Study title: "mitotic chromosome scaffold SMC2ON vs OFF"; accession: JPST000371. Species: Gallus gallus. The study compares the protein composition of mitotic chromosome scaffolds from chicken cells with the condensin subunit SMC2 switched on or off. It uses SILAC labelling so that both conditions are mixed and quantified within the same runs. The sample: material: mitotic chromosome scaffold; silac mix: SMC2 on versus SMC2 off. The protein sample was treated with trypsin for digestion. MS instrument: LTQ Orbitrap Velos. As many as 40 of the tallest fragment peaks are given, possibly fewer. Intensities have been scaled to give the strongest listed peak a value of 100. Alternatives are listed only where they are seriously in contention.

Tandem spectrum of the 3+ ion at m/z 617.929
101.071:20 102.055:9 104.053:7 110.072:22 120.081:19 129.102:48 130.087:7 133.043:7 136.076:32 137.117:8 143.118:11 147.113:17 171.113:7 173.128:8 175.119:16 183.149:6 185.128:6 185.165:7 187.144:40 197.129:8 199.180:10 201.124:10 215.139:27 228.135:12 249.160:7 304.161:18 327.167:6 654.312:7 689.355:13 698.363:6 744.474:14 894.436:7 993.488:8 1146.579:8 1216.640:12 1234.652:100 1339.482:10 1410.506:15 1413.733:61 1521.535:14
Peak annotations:
- y1, 175.119
- y2, 304.161
- y10, 1339.482
- y11, 1410.506
- b2, 215.139
- b2-H2O, 197.129
- a2, 187.144
- Q immonium, 101.071
- E immonium, 102.055
- H immonium, 110.072
- F immonium, 120.081
- C(cam) immonium, 133.043
Suggested sequence: TLVQAFC[Carbamidomethyl]C[Carbamidomethyl]DNHSDER
Assignment confidence: highly likely
Competing matches: none
Calculated monoisotopic mass: 1850.7676 Da
Intensity explained: 31%
Bond coverage: 5 of 14
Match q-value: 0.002
Observed mass: 1850.765 Da